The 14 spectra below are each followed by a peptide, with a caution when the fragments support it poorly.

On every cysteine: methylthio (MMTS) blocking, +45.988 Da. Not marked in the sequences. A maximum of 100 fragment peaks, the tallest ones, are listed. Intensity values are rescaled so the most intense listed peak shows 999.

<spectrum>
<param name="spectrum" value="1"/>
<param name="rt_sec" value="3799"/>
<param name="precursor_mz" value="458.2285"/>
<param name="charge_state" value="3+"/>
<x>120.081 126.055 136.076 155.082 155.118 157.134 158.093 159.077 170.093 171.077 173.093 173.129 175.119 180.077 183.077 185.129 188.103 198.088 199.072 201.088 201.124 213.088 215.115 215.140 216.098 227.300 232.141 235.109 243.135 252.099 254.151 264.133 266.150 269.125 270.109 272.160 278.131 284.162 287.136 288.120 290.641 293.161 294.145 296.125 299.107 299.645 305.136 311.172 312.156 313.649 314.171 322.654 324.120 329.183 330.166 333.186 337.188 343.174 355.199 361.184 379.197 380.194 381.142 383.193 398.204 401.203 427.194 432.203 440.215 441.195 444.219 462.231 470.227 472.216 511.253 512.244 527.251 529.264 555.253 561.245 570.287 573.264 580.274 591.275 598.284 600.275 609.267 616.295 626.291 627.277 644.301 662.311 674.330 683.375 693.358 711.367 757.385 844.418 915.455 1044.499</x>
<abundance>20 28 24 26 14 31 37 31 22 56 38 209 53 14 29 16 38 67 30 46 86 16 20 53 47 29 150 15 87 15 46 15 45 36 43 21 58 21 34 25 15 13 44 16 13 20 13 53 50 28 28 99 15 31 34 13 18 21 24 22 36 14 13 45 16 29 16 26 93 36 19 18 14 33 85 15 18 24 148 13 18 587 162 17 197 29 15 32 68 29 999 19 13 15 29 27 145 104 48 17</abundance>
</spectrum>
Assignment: unidentified

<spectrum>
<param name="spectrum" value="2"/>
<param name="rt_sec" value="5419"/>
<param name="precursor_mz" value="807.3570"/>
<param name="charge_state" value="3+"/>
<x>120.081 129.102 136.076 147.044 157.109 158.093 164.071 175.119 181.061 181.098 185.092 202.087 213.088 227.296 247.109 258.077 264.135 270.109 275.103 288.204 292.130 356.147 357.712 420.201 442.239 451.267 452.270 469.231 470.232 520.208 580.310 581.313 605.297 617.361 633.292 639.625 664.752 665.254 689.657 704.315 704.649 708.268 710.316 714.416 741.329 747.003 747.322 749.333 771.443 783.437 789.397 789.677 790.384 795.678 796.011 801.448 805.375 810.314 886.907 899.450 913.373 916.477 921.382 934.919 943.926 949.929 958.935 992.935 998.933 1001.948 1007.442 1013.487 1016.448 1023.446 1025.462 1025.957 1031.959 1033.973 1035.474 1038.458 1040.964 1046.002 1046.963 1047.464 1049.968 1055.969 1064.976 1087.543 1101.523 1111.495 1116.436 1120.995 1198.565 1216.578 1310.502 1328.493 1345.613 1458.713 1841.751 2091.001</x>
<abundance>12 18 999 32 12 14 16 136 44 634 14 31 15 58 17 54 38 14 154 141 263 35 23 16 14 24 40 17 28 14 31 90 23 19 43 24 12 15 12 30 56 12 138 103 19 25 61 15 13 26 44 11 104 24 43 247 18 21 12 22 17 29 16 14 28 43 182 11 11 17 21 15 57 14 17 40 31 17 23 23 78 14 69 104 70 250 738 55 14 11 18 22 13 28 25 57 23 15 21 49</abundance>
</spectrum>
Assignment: unidentified

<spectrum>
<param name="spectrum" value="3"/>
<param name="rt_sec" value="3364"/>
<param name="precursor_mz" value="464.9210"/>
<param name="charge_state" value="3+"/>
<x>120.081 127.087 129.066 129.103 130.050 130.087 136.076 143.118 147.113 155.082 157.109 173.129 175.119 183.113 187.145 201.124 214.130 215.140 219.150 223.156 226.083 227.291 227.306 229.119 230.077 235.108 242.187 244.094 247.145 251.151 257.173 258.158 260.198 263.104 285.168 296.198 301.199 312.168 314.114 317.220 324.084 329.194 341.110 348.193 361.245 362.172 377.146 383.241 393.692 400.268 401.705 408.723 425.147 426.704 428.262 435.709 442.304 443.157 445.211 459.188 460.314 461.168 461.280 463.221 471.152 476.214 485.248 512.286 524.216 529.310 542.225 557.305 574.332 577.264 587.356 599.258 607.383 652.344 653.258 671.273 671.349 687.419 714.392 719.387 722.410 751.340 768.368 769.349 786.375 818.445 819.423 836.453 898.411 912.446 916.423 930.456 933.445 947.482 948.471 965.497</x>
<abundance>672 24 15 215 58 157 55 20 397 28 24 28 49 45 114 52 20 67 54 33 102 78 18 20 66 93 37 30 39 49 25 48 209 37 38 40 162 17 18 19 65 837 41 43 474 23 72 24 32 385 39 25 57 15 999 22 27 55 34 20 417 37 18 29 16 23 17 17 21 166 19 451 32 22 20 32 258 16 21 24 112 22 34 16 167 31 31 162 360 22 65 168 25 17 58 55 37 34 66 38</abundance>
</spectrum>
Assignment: no reliable match

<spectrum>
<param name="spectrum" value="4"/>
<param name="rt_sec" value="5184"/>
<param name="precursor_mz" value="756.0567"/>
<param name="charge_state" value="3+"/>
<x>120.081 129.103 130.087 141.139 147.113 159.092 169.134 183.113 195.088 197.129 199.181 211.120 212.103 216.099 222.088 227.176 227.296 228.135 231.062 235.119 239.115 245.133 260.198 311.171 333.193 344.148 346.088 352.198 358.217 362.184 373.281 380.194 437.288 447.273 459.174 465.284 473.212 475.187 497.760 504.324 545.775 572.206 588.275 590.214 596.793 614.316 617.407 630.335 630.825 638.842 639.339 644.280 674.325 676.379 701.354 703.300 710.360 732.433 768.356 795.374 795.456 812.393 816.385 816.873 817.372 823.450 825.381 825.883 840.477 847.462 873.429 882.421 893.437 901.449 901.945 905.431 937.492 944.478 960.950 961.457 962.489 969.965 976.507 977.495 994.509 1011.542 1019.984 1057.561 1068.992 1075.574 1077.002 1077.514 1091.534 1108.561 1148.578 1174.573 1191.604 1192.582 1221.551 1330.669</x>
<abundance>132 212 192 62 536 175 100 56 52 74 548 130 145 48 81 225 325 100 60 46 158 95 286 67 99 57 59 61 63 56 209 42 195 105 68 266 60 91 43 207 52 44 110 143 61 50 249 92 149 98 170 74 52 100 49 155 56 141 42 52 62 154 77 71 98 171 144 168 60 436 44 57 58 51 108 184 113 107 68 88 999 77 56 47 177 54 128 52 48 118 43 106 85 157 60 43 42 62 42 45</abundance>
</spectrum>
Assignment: IITHPNFNGNTLDN[-17.0265]DIMLIK - possible; alternatively IITHPNFNGN[-17.0265]TLDNDIMLIK - unlikely
Ion assignments (top candidate):
- immonium F, 120.08
- y1-H2O+, 129.10
- y1-NH3+, 130.09
- y1+, 147.11
- a2+, 199.18
- internal TH-CO, 211.12
- internal PN, 212.10
- internal NT, 216.10
- b2+, 227.18
- internal HP, 235.12
- internal TH, 239.12
- internal IM, 245.13
- y2+, 260.20
- internal ITH, 352.20
- internal IML, 358.22
- y3+, 373.28
- a4+, 437.29
- b4-H2O+, 447.27
- b4+, 465.28
- internal PNFN, 473.21
- b9++, 497.76
- y4+, 504.32
- b10-H2O++, 545.78
- b11-NH3++, 596.79
- y5+, 617.41
- internal PNFNGN, 644.28
- b6+, 676.38
- b13-H2O++, 710.36
- y6+, 732.43
- a7+, 795.46
- b15-H2O++, 816.39
- b15-NH3++, 816.87
- b15-NH3++ isotope, 817.37
- b7+, 823.45
- b15++, 825.38
- b15++ isotope, 825.88
- y16++, 901.45
- y16++ isotope, 901.95
- b8+, 937.49
- y8+, 944.48
- y17-NH3++, 961.46
- b9-H2O+, 976.51
- b9-NH3+, 977.50
- b9+, 994.51
- y9+, 1057.56
- b10-NH3+, 1091.53
- b10+, 1108.56
- b11-H2O+, 1191.60
- b11-NH3+, 1192.58

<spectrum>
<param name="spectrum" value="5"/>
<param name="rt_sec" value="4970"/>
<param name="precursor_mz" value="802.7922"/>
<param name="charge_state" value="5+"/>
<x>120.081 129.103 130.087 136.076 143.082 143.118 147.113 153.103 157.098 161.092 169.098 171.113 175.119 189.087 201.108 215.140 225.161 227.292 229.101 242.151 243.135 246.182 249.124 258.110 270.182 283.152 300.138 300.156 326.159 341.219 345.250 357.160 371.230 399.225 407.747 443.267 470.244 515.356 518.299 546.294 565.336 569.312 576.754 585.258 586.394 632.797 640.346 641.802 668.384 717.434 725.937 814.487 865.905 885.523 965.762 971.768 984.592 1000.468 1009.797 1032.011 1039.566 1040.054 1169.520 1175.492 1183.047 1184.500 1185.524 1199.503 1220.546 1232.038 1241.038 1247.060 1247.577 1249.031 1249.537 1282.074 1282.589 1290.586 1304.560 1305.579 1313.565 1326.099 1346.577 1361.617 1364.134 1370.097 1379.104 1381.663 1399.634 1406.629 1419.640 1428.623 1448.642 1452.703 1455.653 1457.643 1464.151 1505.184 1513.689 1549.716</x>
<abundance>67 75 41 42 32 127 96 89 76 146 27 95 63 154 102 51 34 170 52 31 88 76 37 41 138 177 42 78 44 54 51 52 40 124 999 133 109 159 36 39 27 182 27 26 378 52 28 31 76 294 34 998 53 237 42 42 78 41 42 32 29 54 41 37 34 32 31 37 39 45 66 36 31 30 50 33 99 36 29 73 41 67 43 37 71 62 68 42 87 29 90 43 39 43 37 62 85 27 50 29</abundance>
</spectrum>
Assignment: no reliable match

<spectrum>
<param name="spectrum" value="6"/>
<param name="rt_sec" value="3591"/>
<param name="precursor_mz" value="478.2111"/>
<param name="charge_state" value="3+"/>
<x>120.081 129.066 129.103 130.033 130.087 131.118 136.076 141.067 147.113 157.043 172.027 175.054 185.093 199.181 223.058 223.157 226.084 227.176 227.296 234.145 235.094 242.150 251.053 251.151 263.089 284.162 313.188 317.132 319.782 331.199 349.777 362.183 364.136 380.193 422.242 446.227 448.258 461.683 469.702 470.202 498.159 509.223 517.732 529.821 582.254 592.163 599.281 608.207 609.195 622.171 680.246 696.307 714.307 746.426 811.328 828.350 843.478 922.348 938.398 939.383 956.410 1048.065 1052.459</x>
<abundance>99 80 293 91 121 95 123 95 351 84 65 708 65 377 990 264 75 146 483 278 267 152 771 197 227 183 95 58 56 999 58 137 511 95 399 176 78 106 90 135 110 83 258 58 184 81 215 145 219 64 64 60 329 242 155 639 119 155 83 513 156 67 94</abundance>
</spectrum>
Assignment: TCLLQNDH[+15.9949]DPSK - probable
Ion assignments:
- y1-H2O+, 129.10
- y1-NH3+, 130.09
- y1+, 147.11
- internal PS, 185.09
- internal LL-CO, 199.18
- a2+, 223.06
- internal LL, 227.18
- y2+, 234.15
- internal CL-CO, 235.09
- internal LQ, 242.15
- b2+, 251.05
- internal CL, 263.09
- y3-H2O+, 313.19
- y3+, 331.20
- b3+, 364.14
- y4+, 446.23
- y8-H2O++, 469.70
- internal NDH[+15.9949]D, 498.16
- y5-NH3+, 582.25
- y5+, 599.28
- y6+, 714.31
- y7-NH3+, 811.33
- y7+, 828.35
- y8-H2O+, 938.40
- y8-NH3+, 939.38
- y8+, 956.41
- y9-NH3+, 1052.46

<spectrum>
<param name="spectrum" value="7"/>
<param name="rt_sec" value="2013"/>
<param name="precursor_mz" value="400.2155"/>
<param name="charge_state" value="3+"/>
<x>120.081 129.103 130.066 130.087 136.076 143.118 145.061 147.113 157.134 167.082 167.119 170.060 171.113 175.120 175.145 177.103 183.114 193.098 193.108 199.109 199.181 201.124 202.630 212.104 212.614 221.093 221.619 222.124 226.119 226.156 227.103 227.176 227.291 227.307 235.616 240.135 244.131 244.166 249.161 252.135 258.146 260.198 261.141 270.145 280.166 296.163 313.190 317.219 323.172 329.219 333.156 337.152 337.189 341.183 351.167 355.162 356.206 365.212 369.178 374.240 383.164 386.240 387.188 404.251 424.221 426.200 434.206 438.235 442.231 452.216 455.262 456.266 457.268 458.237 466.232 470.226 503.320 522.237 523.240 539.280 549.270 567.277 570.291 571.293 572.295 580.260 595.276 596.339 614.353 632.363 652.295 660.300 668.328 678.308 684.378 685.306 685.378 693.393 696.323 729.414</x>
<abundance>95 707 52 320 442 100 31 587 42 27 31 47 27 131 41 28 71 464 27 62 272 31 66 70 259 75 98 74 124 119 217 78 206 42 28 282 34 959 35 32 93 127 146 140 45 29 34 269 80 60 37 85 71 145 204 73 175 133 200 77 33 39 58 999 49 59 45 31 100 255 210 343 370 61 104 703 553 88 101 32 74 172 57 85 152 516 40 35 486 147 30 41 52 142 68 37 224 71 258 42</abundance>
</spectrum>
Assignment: EKET[-18.0106]PEVSGLK - possible; alternatively EKE[-18.0106]TPEVSGLK - unlikely; alternatively E[-18.0106]KETPEVSGLK - unlikely
Ion assignments (top candidate):
- y1-H2O+, 129.10
- y1-NH3+, 130.09
- internal GL-CO, 143.12
- internal SG, 145.06
- y1+, 147.11
- internal GL, 171.11
- y4++, 202.63
- internal VSG-H2O, 226.12
- b4-NH3++, 227.10
- b4++, 235.62
- b2-H2O+, 240.14
- internal VSG, 244.13
- b2+, 258.15
- y2+, 260.20
- y3+, 317.22
- internal KET[-18.0106]-H2O, 323.17
- internal KET[-18.0106], 341.18
- y7-H2O++, 356.21
- y7++, 365.21
- b3-H2O+, 369.18
- y4-H2O+, 386.24
- b3+, 387.19
- y4+, 404.25
- internal KET[-18.0106]P, 438.24
- a4+, 442.23
- b4-H2O+, 452.22
- b4+, 470.23
- y5+, 503.32
- a5+, 539.28
- b5-H2O+, 549.27
- b5+, 567.28
- y6-H2O+, 614.35
- y6+, 632.36
- a6+, 668.33
- b6-H2O+, 678.31
- b6+, 696.32
- y7+, 729.41

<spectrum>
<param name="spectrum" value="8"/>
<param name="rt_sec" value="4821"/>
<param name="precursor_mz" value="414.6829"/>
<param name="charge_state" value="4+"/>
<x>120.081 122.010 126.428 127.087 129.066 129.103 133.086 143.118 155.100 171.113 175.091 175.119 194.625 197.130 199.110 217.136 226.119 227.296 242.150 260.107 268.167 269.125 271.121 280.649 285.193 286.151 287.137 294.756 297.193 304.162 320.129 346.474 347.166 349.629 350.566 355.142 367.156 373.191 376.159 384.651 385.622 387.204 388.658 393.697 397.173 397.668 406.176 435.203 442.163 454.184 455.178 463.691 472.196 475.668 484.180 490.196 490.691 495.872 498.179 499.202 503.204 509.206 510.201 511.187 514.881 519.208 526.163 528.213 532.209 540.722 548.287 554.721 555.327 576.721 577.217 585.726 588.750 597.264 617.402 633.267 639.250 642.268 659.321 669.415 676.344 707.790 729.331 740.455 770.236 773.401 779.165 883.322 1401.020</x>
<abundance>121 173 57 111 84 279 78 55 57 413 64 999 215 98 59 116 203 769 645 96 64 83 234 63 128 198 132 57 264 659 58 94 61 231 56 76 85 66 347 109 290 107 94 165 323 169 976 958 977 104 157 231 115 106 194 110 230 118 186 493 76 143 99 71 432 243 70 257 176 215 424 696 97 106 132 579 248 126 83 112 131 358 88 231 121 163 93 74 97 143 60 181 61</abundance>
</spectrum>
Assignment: LGAMLDEDPQLMER plus a calcium ion in place of two protons (+37.947 Da), site not determined - probable
Ion assignments:
- a2+, 143.12
- b2+, 171.11
- y1+, 175.12
- b3+, 242.15
- internal GAM, 260.11
- y2-H2O+, 286.15
- y2-NH3+, 287.14
- y2+, 304.16
- b4+, 373.19
- y6++, 387.20
- y3+, 435.20
- y4+, 548.29
- y9-H2O++, 576.72
- y9-NH3++, 577.22
- y9++, 585.73
- y10-H2O++, 633.27
- b6+, 639.25
- y10++, 642.27
- y5-NH3+, 659.32
- y5+, 676.34
- y11++, 707.79
- y6+, 773.40
- b8+, 883.32

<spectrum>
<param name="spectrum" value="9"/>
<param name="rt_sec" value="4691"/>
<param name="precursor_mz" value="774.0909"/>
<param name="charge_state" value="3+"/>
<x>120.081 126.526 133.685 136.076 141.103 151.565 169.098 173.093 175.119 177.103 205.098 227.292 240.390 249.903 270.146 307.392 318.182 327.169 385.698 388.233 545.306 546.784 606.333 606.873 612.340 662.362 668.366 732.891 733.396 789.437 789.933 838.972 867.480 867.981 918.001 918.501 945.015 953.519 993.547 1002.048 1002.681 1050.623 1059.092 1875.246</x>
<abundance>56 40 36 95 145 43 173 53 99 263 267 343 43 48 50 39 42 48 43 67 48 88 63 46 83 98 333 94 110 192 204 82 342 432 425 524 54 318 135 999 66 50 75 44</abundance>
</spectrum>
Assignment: no peptide assigned

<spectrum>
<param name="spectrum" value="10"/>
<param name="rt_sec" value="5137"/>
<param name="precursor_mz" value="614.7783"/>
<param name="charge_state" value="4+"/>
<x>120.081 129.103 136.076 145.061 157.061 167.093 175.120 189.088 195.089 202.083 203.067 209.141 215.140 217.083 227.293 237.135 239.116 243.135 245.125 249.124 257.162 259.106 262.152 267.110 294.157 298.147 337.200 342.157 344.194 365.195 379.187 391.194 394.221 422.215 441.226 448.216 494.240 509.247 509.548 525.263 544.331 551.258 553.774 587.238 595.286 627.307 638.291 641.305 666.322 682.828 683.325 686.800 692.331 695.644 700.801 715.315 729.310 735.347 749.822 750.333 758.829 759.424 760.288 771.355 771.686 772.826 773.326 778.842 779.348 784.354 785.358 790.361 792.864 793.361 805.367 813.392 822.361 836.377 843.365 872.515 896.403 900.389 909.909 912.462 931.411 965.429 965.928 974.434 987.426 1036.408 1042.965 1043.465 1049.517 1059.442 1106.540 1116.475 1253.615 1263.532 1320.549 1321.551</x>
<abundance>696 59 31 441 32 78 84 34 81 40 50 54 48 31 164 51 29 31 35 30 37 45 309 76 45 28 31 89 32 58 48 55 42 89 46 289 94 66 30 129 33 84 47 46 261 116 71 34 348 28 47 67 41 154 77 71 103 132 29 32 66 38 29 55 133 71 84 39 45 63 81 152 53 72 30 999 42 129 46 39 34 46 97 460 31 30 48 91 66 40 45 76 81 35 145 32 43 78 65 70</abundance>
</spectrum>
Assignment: SGGGIHEFSDSQ[+0.9840]FGHVFAFGESR - probable
Ion assignments:
- immonium F, 120.08
- b2+, 145.06
- internal GH-CO, 167.09
- y1+, 175.12
- internal SQ[+0.9840]-CO, 189.09
- internal GH, 195.09
- b3+, 202.08
- internal SD, 203.07
- internal HV-CO, 209.14
- internal SQ[+0.9840], 217.08
- internal HV, 237.14
- internal HE-CO, 239.12
- y2-NH3+, 245.13
- b4+, 259.11
- y2+, 262.15
- internal HE, 267.11
- internal GHV, 294.16
- y5++, 298.15
- internal FGH, 342.16
- internal GGIH, 365.20
- y3+, 391.19
- internal FGHV, 441.23
- y4+, 448.22
- b6+, 509.25
- y9++, 525.26
- y10++, 553.77
- y5+, 595.29
- y11++, 627.31
- b7+, 638.29
- y6+, 666.32
- y12-H2O++, 682.83
- y12-H2O++ isotope, 683.33
- y18+++, 695.64
- y13++, 735.35
- y21+++, 771.36
- y21+++ isotope, 771.69
- b15++, 772.83
- b15++ isotope, 773.33
- y14-NH3++, 784.35
- b8+, 785.36
- y22+++, 790.36
- y14++, 792.86
- y14++ isotope, 793.36
- y7+, 813.39
- b16++, 822.36
- y15++, 836.38
- y16++, 909.91
- y8+, 912.46
- b18++, 931.41
- y17-H2O++, 965.43
- y17-H2O++ isotope, 965.93
- y17++, 974.43
- b10+, 987.43
- y18++, 1042.97
- y18++ isotope, 1043.47
- y9+, 1049.52
- y10+, 1106.54
- y11+, 1253.62

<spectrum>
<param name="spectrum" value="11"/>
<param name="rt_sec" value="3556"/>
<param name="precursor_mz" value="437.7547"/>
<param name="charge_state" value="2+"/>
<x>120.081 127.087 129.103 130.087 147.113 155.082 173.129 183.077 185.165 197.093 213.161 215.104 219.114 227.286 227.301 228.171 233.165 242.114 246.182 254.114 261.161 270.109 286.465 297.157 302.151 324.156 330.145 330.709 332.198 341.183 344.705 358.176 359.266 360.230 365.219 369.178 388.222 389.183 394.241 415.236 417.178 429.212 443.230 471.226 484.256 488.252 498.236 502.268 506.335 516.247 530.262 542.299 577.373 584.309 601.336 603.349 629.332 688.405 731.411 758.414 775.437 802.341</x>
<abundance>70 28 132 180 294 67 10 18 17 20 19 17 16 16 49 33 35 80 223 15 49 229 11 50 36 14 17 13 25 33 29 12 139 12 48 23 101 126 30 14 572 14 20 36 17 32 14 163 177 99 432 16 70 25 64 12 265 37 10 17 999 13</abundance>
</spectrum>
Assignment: VDT[-18.0106]AFIVK - probable; alternatively VD[-18.0106]TAFIVK - unlikely
Ion assignments (top candidate):
- immonium F, 120.08
- internal T[-18.0106]A-CO, 127.09
- y1-H2O+, 129.10
- y1-NH3+, 130.09
- y1+, 147.11
- internal T[-18.0106]A, 155.08
- internal IV-CO, 185.17
- b2-H2O+, 197.09
- internal IV, 213.16
- b2+, 215.10
- internal AF, 219.11
- y2-H2O+, 228.17
- internal FI-CO, 233.17
- y2+, 246.18
- internal FI, 261.16
- internal DT[-18.0106]A, 270.11
- internal T[-18.0106]AF, 302.15
- y6++, 330.71
- internal AFI, 332.20
- a4+, 341.18
- y3+, 359.27
- internal FIV, 360.23
- b4+, 369.18
- y7++, 388.22
- internal T[-18.0106]AFI, 415.24
- internal DT[-18.0106]AF, 417.18
- a5+, 488.25
- b5-H2O+, 498.24
- y4+, 506.34
- b5+, 516.25
- y5+, 577.37
- a6+, 601.34
- b6+, 629.33
- y7-NH3+, 758.41
- y7+, 775.44

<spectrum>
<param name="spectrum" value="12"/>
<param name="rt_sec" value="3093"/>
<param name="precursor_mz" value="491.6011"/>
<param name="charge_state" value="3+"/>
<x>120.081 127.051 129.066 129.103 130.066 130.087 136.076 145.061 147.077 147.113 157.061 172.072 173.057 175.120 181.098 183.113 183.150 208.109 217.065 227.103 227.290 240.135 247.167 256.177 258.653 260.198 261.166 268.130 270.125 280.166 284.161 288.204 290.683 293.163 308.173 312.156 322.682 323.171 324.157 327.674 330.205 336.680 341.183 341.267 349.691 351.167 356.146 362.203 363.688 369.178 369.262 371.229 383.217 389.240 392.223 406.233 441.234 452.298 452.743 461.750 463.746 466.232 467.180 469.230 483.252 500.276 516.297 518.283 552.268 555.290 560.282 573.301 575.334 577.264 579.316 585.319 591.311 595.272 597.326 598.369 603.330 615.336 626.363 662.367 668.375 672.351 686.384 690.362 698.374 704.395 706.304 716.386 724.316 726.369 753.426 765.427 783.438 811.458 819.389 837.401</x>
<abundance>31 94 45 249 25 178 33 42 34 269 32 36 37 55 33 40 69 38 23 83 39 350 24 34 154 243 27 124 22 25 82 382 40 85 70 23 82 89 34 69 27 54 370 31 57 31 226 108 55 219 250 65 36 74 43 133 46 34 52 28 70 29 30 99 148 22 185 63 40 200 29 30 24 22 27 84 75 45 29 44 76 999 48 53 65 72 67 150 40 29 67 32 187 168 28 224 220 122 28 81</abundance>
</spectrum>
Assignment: unknown

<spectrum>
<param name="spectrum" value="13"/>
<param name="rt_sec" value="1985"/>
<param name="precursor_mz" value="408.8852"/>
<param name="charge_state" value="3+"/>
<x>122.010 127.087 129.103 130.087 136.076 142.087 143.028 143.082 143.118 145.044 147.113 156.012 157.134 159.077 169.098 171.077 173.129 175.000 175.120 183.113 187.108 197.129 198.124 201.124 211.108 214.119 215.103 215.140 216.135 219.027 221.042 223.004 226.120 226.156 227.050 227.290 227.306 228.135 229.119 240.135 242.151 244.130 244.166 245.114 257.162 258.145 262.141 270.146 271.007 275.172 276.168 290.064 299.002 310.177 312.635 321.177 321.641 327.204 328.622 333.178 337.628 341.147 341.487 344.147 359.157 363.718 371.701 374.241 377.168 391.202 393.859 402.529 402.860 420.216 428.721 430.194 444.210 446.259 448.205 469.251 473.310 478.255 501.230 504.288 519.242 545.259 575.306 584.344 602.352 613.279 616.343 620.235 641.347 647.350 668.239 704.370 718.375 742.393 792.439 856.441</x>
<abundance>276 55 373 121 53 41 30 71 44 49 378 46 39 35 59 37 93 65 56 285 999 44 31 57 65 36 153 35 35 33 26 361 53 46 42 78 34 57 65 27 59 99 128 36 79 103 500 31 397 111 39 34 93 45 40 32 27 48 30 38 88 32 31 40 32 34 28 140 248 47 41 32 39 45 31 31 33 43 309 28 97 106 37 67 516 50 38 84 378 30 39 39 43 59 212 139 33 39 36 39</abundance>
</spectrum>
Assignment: ST[-18.0106]VVNTHLM[+15.9949]PK - unlikely; alternatively S[-18.0106]TVVNTHLM[+15.9949]PK - unlikely
Ion assignments (top candidate):
- y1-H2O+, 129.10
- y1-NH3+, 130.09
- a2+, 143.08
- y1+, 147.11
- b2+, 171.08
- y2-H2O+, 226.16
- a3+, 242.15
- y4-NH3++, 244.13
- y2+, 244.17
- b3+, 270.15
- y5++, 321.18
- y3-CH4SO+, 327.20
- y6++, 371.70
- y3+, 391.20
- y7++, 428.72
- y8-CH4SO++, 446.26
- y8-H2O++, 469.25
- y8++, 478.26
- y4+, 504.29
- y5+, 641.35
- y6+, 742.39
- y7-CH4SO+, 792.44
- y7+, 856.44

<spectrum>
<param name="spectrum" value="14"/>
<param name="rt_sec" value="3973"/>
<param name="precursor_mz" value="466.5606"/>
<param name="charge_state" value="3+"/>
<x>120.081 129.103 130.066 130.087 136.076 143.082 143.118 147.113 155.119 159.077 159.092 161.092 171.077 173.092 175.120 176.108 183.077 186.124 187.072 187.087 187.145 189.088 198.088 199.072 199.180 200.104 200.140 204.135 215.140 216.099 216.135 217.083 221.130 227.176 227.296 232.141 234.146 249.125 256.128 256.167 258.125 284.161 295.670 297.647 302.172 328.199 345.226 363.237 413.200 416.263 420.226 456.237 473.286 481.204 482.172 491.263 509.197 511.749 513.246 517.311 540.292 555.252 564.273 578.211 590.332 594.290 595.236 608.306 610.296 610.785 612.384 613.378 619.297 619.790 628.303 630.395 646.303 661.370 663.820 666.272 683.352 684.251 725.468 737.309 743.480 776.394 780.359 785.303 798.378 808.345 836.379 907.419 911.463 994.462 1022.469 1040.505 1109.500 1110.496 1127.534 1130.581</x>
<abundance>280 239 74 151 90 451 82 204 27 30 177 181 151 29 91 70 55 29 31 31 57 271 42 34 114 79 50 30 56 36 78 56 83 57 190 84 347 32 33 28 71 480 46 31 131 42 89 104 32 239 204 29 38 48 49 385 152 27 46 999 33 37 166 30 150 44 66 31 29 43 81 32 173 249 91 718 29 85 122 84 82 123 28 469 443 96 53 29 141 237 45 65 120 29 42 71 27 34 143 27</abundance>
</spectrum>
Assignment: AAQSEIDAVAWSK and a sodium ion in place of a proton (+21.982 Da), position not fixed by the fragments - probable
Ion assignments:
- y1-H2O+, 129.10
- y1-NH3+, 130.09
- b2+, 143.08
- y1+, 147.11
- immonium W, 159.09
- y2-H2O+, 216.14
- y2+, 234.15
- y5++, 295.67
- y3+, 420.23
- y8++, 456.24
- y4+, 491.26
- y9-H2O++, 511.75
- y10++, 564.27
- y5+, 590.33
- y11-H2O++, 619.30
- y11-NH3++, 619.79
- y11++, 628.30
- y6+, 661.37
- y12++, 663.82
- b7+, 737.31
- y7+, 798.38
- b8+, 808.35
- b9+, 907.42
- y8+, 911.46
- y9+, 1040.51
- y10+, 1127.53

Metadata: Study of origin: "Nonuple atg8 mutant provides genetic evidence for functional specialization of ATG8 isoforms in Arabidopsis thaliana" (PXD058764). Sample from Arabidopsis thaliana. The study tests whether the nine ATG8 isoforms of Arabidopsis thaliana have specialised functions, using a nonuple atg8 mutant complemented with single isoforms. Proximity labelling proteomics (TurboID fused to ATG8A or ATG8H, with TurboID alone as control) in seedlings under nitrogen starvation or control medium identifies isoform-specific interactors. Enzyme used for proteolysis: trypsin. Tandem mass spectra were obtained on Orbitrap Exploris 480 by means of HCD fragmentation.